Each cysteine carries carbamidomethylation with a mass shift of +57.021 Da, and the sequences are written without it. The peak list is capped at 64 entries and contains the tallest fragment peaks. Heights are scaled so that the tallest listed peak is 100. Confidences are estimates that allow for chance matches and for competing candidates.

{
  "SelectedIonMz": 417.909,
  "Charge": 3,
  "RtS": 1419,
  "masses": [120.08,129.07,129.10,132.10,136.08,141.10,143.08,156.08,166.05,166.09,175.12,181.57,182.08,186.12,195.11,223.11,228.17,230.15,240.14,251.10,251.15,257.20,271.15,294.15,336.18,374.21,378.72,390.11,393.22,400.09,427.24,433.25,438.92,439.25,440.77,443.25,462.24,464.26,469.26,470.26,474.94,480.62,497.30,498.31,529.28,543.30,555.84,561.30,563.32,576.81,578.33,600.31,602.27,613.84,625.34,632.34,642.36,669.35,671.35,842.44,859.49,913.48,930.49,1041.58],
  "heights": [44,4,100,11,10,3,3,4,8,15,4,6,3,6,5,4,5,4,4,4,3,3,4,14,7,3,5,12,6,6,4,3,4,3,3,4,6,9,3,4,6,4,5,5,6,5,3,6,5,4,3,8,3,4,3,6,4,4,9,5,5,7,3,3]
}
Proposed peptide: VKFGKEVAVKM[Oxidation]
Estimated probability: 95%
Other contenders: nothing close
Modifications: oxidation on M11
Molecular formula: C57H98N14O15S
Calculated mass: 1250.7057 Da
Explained intensity: 23%
Cleavages seen: 7 of 10
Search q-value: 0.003
Protein's organism: Homo sapiens
Ions assigned:
120.08	imm F
294.15	y2
464.26	y4
166.05	y1
393.22	y3
462.24	internal FGKE
228.17	b2
859.49	b8
563.32	y5
230.15	y2-CH4SO
439.25	y8^2+

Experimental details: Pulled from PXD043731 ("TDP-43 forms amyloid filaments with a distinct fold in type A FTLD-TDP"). The biological source of the sample is Homo sapiens. Peptides were produced with chymotrypsin as the protease. Instrument: Orbitrap Eclipse (fragmentation by HCD).